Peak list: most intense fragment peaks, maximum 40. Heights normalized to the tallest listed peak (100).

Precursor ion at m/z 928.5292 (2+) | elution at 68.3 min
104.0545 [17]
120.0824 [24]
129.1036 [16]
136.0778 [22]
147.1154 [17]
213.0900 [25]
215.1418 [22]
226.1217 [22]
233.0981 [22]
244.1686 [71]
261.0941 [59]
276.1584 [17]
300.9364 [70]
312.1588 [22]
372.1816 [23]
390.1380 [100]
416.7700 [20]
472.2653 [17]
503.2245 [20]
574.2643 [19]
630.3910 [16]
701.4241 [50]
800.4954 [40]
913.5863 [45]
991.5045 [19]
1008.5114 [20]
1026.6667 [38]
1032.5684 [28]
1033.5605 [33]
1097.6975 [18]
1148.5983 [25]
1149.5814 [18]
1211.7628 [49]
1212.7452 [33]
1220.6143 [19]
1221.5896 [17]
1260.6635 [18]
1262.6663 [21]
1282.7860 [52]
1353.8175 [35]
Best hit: MEELAANALLVAQLLEK (confident, 99%)
Intensity explained: 53% | Backbone bonds with an ion: 13 of 16 | Taxon: Carnobacterium maltaromaticum | Neutral mass: 1855.044 Da | Residues the ladder does not order: M1-E2, Q13-L15
Ions assigned: 104.05 is imm M, 129.10 is y1-H2O, 147.12 is y1, 233.10 is a2, 261.09 is b2, 276.16 is y2, 372.18 is int EEL, 390.14 is b3, 503.22 is b4, 574.26 is b5, 630.39 is y5, 701.42 is y6, 800.50 is y7, 913.59 is y8, 1026.67 is y9, 1097.70 is y10, 1211.76 is y11, 1282.79 is y12, 1353.82 is y13

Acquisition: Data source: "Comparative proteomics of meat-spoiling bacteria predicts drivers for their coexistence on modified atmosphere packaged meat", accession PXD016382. Digestion protease: trypsin. Instrument: Q Exactive HF-X (fragmentation by HCD).